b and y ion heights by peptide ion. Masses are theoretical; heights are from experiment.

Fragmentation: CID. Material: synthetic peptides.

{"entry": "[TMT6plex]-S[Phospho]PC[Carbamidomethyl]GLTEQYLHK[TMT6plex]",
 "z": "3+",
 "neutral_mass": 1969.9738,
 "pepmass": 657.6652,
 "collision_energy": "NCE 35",
 "peakList": {"257.1710": [15.00, "y2 2+"],"313.7130": [11.00, "y3 2+"],"376.2757": [68.02, "y1"],"395.2447": [6.00, "y4 2+"],"397.1686": [23.00, "b1"],"459.2740": [9.00, "y5 2+"],"494.2213": [4.00, "b2"],"513.3347": [74.02, "y2"],"523.7952": [10.00, "y6 2+"],"574.3191": [10.00, "y7 2+"],"626.4187": [58.98, "y3"],"630.8611": [100.00, "y8 2+"],"659.3718": [1.00, "y9 2+"],"711.2734": [10.00, "b4"],"739.3871": [5.00, "y10 2+"],"787.9136": [87.99, "y11 2+"],"789.4821": [26.00, "y4"],"798.3600": [16.00, "b11 2+"],"824.3575": [27.00, "b5"],"917.5406": [5.00, "y5"],"925.4052": [3.00, "b6"],"1046.5833": [3.00, "y6"],"1054.4478": [6.00, "b7"],"1147.6309": [1.00, "y7"],"1182.5063": [9.00, "b8"],"1345.5697": [3.00, "b9"],"1458.6538": [4.00, "b10"]}}

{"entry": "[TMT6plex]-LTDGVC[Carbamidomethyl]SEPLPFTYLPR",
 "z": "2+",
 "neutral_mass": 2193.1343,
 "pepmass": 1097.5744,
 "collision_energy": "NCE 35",
 "peakList": {"343.2543": [7.00, "b1"],"385.2558": [2.00, "y3"],"444.3019": [7.00, "b2"],"548.3191": [4.00, "y4"],"559.3289": [83.01, "b3"],"616.3503": [11.00, "b4"],"616.8373": [2.00, "y10 2+"],"649.3668": [6.00, "y5"],"715.4188": [17.00, "b5"],"796.4352": [2.00, "y6"],"875.4494": [13.00, "b6"],"875.9271": [3.00, "y15 2+"],"893.4880": [35.01, "y7"],"962.4814": [11.00, "b7"],"1006.5720": [3.00, "y8"],"1103.6248": [34.01, "y9"],"1188.5768": [3.00, "b9"],"1232.6674": [8.00, "y10"],"1301.6609": [31.01, "b10"],"1319.6995": [14.00, "y11"],"1479.7301": [29.00, "y12"],"1545.7821": [6.00, "b12"],"1578.7985": [4.00, "y13"],"1635.8199": [100.00, "y14"],"1646.8297": [2.00, "b13"],"1750.8469": [11.00, "y15"],"1809.8931": [5.00, "b14"],"1851.8945": [13.00, "y16"],"1922.9772": [8.00, "b15"]}}

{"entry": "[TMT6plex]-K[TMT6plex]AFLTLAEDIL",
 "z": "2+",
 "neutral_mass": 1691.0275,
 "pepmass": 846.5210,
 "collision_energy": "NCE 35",
 "peakList": {"510.3363": [3.00, "b5 2+"],"566.8784": [5.00, "b6 2+"],"602.3969": [8.00, "b7 2+"],"658.4652": [1.00, "b2"],"666.9182": [8.00, "b8 2+"],"724.4317": [100.00, "b9 2+"],"780.9737": [33.01, "b10 2+"],"805.5336": [1.00, "b3"],"918.6177": [2.00, "b4"],"1019.6653": [1.00, "b5"],"1132.7494": [1.00, "b6"],"1203.7865": [1.00, "b7"]}}

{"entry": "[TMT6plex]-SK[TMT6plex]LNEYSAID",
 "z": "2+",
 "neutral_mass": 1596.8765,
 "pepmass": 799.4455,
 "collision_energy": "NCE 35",
 "peakList": {"515.8185": [16.00, "b5 2+"],"597.3502": [20.00, "b6 2+"],"641.3480": [40.99, "y9 2+"],"674.4601": [1.00, "b2"],"676.3847": [100.00, "b8 2+"],"732.9268": [62.01, "b9 2+"],"901.5871": [1.00, "b4"],"1030.6298": [3.00, "b5"],"1193.6930": [3.00, "b6"],"1280.7251": [2.00, "b7"],"1351.7622": [2.00, "b8"]}}

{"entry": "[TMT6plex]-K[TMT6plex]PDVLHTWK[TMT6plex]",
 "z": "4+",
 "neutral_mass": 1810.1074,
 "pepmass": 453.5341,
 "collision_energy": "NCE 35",
 "peakList": {"188.6415": [1.00, "y1 2+"],"281.6812": [2.00, "y2 2+"],"294.2177": [34.01, "b1 2+"],"332.2050": [18.01, "y3 2+"],"376.2757": [60.99, "y1"],"383.5779": [41.99, "b6 3+"],"400.2575": [100.00, "b3 2+"],"400.7345": [52.98, "y4 2+"],"417.2605": [68.99, "b7 3+"],"449.7917": [3.00, "b4 2+"],"479.2869": [41.99, "b8 3+"],"506.3338": [77.00, "b5 2+"],"506.8107": [77.00, "y6 2+"],"562.3550": [49.00, "y2"],"564.3242": [2.00, "y7 2+"],"574.8632": [50.00, "b6 2+"],"587.4281": [2.00, "b1"],"612.8505": [8.00, "y8 2+"],"625.3871": [6.00, "b7 2+"],"663.4027": [23.00, "y3"],"799.5078": [1.00, "b3"],"800.4617": [1.00, "y4"],"1011.6603": [3.00, "b5"],"1012.6141": [2.00, "y6"]}}

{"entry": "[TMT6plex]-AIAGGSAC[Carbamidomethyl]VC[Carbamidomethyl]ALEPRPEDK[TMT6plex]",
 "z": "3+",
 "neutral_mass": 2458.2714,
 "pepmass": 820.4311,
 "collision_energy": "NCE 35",
 "peakList": {"301.2073": [18.99, "b1"],"359.2027": [5.00, "y4 2+"],"376.2757": [45.00, "y1"],"414.2914": [24.00, "b2"],"485.3285": [83.01, "b3"],"491.3027": [9.00, "y2"],"542.3500": [8.00, "b4"],"550.3009": [2.00, "y7 2+"],"599.3714": [5.00, "b5"],"606.8429": [3.00, "y8 2+"],"620.3453": [3.00, "y3"],"642.3615": [5.00, "y9 2+"],"686.4034": [7.00, "b6"],"717.3980": [30.00, "y4"],"722.3768": [6.00, "y10 2+"],"757.4406": [9.00, "b7"],"771.9110": [5.00, "y11 2+"],"851.9263": [7.00, "y12 2+"],"871.9476": [8.00, "b15 2+"],"873.4991": [1.00, "y5"],"887.4449": [10.00, "y13 2+"],"917.4712": [10.00, "b8"],"920.4740": [2.00, "b16 2+"],"930.9609": [14.00, "y14 2+"],"959.4716": [12.00, "y15 2+"],"970.5519": [22.00, "y6"],"984.9953": [22.00, "b17 2+"],"987.9824": [45.00, "y16 2+"],"1016.5396": [9.00, "b9"],"1023.5009": [74.02, "y17 2+"],"1042.5088": [100.00, "b18 2+"],"1080.0430": [42.99, "y18 2+"],"1099.5945": [4.00, "y7"],"1176.5703": [4.00, "b10"],"1212.6786": [3.00, "y8"],"1247.6074": [6.00, "b11"],"1283.7157": [2.00, "y9"],"1360.6914": [6.00, "b12"],"1443.7463": [3.00, "y10"],"1489.7340": [39.99, "b13"],"1542.8147": [1.00, "y11"]}}

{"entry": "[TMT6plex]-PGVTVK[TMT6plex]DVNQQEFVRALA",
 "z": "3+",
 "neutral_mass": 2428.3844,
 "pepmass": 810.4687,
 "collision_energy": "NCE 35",
 "peakList": {"384.2444": [5.00, "b2"],"430.2773": [5.00, "y4"],"483.3128": [9.00, "b3"],"520.8470": [10.00, "b6 2+"],"529.3456": [8.00, "y5"],"578.3605": [100.00, "b7 2+"],"584.3605": [5.00, "b4"],"588.3120": [1.00, "y10 2+"],"627.8947": [11.00, "b8 2+"],"637.8462": [2.00, "y11 2+"],"676.4141": [20.00, "y6"],"683.4290": [4.00, "b5"],"684.9162": [23.00, "b9 2+"],"695.3597": [1.00, "y12 2+"],"748.9455": [15.00, "b10 2+"],"812.9748": [4.00, "b11 2+"],"873.9886": [5.00, "y13 2+"],"877.4961": [36.01, "b12 2+"],"923.5228": [3.00, "y14 2+"],"933.5153": [9.00, "y8"],"951.0303": [20.00, "b13 2+"],"974.0467": [24.00, "y15 2+"],"1000.5645": [18.99, "b14 2+"],"1023.5809": [7.00, "y16 2+"],"1040.6869": [1.00, "b6"],"1052.0917": [10.00, "y17 2+"],"1061.5739": [8.00, "y9"],"1078.6150": [4.00, "b15 2+"],"1114.1335": [3.00, "b16 2+"],"1155.7137": [2.00, "b7"],"1175.6167": [11.00, "y10"],"1274.6852": [30.00, "y11"],"1389.7122": [4.00, "y12"]}}

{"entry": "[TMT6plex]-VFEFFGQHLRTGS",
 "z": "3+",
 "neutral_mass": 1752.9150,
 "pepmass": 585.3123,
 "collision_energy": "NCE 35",
 "peakList": {"264.1190": [1.00, "y3"],"267.1557": [2.00, "y5 2+"],"329.2386": [7.00, "b1"],"335.6852": [36.01, "y6 2+"],"399.7145": [1.00, "y7 2+"],"420.2201": [43.99, "y4"],"428.2252": [18.01, "y8 2+"],"476.3070": [8.00, "b2"],"501.7594": [20.00, "y9 2+"],"533.3042": [71.00, "y5"],"575.2936": [12.00, "y10 2+"],"605.3496": [62.01, "b3"],"611.3163": [41.99, "b8 2+"],"667.8584": [9.00, "b9 2+"],"670.3631": [77.98, "y6"],"713.3491": [6.00, "y12 2+"],"745.9089": [22.00, "b10 2+"],"752.4180": [100.00, "b4"],"796.4328": [2.00, "b11 2+"],"798.4217": [12.00, "y7"],"824.9435": [6.00, "b12 2+"],"855.4431": [37.01, "y8"],"899.4865": [24.00, "b5"],"956.5079": [15.00, "b6"],"1002.5115": [6.00, "y9"],"1084.5665": [27.00, "b7"]}}

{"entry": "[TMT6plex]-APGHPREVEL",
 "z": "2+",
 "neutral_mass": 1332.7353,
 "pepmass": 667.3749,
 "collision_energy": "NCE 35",
 "peakList": {"301.2073": [52.00, "b1"],"398.2601": [2.00, "b2"],"423.2508": [9.00, "b6 2+"],"440.2378": [2.00, "y7 2+"],"455.2816": [6.00, "b3"],"487.7721": [9.00, "b7 2+"],"517.2749": [8.00, "y9 2+"],"537.3063": [16.00, "b8 2+"],"592.3405": [37.01, "b4"],"601.8276": [77.00, "b9 2+"],"645.3566": [3.00, "y5"],"742.4094": [27.00, "y6"],"879.4683": [4.00, "y7"],"936.4897": [4.00, "y8"],"1033.5425": [100.00, "y9"]}}